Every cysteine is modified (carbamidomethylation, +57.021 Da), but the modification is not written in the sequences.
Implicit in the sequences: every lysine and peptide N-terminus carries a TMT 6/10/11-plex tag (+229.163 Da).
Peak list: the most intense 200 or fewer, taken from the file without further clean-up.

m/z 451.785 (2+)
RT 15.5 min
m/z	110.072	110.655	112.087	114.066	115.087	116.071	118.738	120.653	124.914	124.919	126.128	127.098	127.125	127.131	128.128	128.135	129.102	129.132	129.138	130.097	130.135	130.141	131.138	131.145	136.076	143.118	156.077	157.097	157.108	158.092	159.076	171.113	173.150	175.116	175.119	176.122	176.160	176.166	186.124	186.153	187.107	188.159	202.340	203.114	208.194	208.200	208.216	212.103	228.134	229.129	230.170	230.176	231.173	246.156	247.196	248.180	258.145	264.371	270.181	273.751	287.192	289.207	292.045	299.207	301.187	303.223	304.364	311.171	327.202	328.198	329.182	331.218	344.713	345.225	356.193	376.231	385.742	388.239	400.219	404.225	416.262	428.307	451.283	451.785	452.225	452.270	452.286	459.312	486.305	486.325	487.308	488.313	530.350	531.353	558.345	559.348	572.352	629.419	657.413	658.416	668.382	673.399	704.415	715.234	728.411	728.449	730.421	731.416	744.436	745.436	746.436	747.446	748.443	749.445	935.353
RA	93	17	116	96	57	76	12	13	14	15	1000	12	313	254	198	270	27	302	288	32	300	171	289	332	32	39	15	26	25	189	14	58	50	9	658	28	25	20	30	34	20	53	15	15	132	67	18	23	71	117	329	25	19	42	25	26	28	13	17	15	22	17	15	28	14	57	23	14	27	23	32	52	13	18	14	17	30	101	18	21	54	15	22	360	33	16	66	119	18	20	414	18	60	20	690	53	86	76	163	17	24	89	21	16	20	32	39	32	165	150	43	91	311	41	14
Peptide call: TGVAVAR
Estimated confidence: firm
Could also be: none in contention
Modifications: only the fixed ones | Formula: C36[13C]4H72N11[15N]O11 | Cleavages seen: 6 of 6 | From protein: Nuclear pore membrane glycoprotein 210 (NUP210, Q8TEM1) | Species: Homo sapiens | Neutral mass: 901.555 Da | Stretches of unproven order: none
Explained peaks: {"126.128": "reporter ion", "558.345": "b4", "175.119": "y1", "487.308": "b3", "451.785": "precursor++", "131.145": "reporter ion", "230.170": "tag ion", "127.125": "reporter ion", "129.132": "reporter ion", "130.135": "reporter ion", "131.138": "reporter ion", "129.138": "reporter ion", "128.135": "reporter ion", "127.131": "reporter ion", "128.128": "reporter ion", "158.092": "y1-NH3", "130.141": "reporter ion", "657.413": "b5", "459.312": "a3", "229.129": "y2-NH3", "112.087": "imm R-NH3", "388.239": "b2", "572.352": "y6", "629.419": "a5", "228.134": "int GVA", "452.286": "precursor++ isotope", "530.350": "a4", "171.113": "int VA", "303.223": "a1", "416.262": "y4", "559.348": "b4 isotope", "331.218": "b1", "246.156": "y2", "143.118": "int VA-CO", "728.449": "b6", "176.122": "y1 isotope", "129.102": "int GV-CO", "327.202": "int GVAV", "157.097": "int GV", "157.108": "y1-H2O", "328.198": "y3-NH3", "531.353": "a4 isotope", "231.173": "tag ion isotope", "488.313": "b3 isotope", "345.225": "y3", "658.416": "b5 isotope", "270.181": "int VAV"}

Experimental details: Material from Homo sapiens was analysed. Conditions of this sample: run type: fraction series; material: cells; fraction: 4. Proteins were subjected to digestion with trypsin. The peptide ions were fragmented by HCD; the mass spectrometer was Q Exactive HF.